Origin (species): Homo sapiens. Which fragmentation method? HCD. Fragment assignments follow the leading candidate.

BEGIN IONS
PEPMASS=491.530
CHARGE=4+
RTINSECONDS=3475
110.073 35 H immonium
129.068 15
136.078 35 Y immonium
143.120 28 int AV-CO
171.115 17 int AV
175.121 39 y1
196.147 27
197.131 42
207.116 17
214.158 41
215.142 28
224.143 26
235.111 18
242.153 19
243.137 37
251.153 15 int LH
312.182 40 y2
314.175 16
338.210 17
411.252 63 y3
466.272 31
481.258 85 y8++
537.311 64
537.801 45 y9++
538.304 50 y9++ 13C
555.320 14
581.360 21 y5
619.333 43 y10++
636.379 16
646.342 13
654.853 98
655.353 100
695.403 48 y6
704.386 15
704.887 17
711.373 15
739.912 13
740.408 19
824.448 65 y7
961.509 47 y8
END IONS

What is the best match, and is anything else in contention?
QVLSAVKYLHENGIVHR - 0.95

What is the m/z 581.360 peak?
m/z 581.360 represents y5, namely the last 5 residues (GIVHR), charge 1+.